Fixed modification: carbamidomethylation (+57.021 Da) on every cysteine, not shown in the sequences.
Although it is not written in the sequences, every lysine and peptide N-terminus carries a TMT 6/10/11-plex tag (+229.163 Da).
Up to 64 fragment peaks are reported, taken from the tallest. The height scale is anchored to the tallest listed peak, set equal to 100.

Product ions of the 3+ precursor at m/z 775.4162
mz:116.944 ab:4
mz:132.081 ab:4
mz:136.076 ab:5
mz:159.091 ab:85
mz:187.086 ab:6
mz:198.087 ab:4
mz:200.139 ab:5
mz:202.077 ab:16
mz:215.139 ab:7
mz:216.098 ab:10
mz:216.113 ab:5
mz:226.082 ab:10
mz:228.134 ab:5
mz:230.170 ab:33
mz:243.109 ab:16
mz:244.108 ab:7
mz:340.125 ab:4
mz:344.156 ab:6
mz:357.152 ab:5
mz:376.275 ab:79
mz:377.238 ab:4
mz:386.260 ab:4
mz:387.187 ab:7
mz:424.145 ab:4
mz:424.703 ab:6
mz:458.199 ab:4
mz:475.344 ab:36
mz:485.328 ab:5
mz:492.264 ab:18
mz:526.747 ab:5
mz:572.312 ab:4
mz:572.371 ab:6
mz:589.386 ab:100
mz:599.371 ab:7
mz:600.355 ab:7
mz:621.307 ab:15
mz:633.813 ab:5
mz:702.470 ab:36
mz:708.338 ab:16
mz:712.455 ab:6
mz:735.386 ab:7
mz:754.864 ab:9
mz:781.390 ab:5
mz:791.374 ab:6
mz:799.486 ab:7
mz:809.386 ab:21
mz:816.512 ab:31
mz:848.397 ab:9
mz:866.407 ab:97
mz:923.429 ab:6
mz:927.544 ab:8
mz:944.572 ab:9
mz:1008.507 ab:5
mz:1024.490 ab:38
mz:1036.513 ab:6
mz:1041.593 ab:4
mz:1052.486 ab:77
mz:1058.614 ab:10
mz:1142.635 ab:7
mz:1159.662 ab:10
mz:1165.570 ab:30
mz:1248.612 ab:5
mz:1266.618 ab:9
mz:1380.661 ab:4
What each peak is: y1 +K = 376.275 | y2 +V = 475.344 | y3 +N = 589.386 | y4 +I = 702.470 | y5 +N = 816.512 | y6 +Q = 944.572 | y7 +N = 1058.614 | y8 +T = 1159.662 | b1 +F = 377.238 | b2 +D = 492.264 | b3 +E = 621.307 | b4 +S = 708.338 | b5 +T = 809.386 | b6 +G = 866.407 | b7 +W = 1052.486 | b8 +I = 1165.570 | b9 +T = 1266.618 | b10 +N = 1380.661 | y5-NH3 = 799.486 | y6-NH3 = 927.544 | y7-NH3 = 1041.593 | y8-NH3 = 1142.635 | b5-H2O = 791.374 | b6-H2O = 848.397 | b9-H2O = 1248.612 | a5 = 781.390 | a7 = 1024.490 | internal TN-H2O = 198.087 | internal NI-CO = 200.139 | internal IT = 215.139 | internal TN = 216.098 | internal GW-CO = 216.113 | internal NI = 228.134 | internal NQ = 243.109 | internal GW = 244.108 | internal TNQ = 344.156 | internal NQN = 357.152 | internal TNQN = 458.199 | immonium W = 159.091 | tag ion = 230.170
Top candidate: FDESTGWITNQNINVK, secure
Modified residues: only the fixed ones
Molecular formula: C98[13C]8H164N24[15N]2O32
Calculated monoisotopic mass: 2323.2214 Da
Share of listed intensity explained: 86%
Bonds covered: 15 of 15
Source protein: Uncharacterized protein (EU348_03895, A0A411DJ26)
Position in protein: 303-318
Measured neutral mass: 2323.227 Da

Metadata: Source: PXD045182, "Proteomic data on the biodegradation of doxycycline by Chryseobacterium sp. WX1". The sample is from Chryseobacterium sp. P567. The proteins underwent trypsin digestion. Fragment spectra were generated by HCD and measured on Orbitrap Exploris 480.